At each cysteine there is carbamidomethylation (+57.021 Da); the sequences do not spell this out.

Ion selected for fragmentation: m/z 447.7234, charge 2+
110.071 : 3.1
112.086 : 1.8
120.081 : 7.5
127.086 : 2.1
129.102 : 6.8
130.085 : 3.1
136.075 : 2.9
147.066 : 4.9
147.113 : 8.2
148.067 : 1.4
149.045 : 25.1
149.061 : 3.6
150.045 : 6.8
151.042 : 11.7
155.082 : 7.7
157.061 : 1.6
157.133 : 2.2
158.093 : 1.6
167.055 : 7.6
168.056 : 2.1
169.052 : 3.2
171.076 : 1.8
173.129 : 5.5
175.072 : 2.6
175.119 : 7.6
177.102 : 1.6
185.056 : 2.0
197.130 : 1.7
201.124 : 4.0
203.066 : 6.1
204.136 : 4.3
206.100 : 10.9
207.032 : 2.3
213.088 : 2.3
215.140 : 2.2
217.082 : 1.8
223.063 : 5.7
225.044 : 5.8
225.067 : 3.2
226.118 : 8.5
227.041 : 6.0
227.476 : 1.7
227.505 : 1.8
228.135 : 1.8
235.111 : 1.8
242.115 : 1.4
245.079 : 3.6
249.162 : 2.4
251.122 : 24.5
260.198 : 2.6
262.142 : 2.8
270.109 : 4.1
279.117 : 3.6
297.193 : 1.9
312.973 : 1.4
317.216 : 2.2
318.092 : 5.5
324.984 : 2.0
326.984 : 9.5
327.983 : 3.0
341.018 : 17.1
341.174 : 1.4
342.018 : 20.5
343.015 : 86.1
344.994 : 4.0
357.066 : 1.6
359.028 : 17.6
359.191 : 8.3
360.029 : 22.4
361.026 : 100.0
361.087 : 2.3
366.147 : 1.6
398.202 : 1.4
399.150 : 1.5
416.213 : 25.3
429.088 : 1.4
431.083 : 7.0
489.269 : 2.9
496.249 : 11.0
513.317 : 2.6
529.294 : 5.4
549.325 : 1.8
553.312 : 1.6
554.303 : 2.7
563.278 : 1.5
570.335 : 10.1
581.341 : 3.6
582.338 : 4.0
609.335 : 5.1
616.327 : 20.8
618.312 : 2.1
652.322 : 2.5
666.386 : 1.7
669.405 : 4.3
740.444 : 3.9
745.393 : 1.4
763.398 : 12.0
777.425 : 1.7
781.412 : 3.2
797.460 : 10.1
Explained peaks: y1 = 147.113; y2 = 262.142; y3 = 359.191; y4 = 416.213; y5 = 529.294; y6 = 616.327; y7 = 763.398; b2 = 279.117; b3 = 366.147; y1-H2O = 129.102; y1-NH3 = 130.085; y4-H2O = 398.202; y7-H2O = 745.393; a2 = 251.122; imm(F) = 120.081
Best match: MFSIGPDK (99%)
Mods: none; Error: +0.6 ppm; Matched intensity: 19%; Cleavages seen: 7 of 7; Protein: Collagen alpha-5(VI) chain (COL6A5, A0A3Q1LXW3); Protein positions: 468-475; Organism: Bos taurus; Neutral mass: 893.432 Da

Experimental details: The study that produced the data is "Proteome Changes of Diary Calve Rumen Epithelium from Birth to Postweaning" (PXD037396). Sample source (organism): Bos taurus. Conditions of this sample: strain: Holstein; material: rumen epithelium. Proteolysis was carried out with trypsin. Fragmentation: HCD; instrument: Q Exactive HF.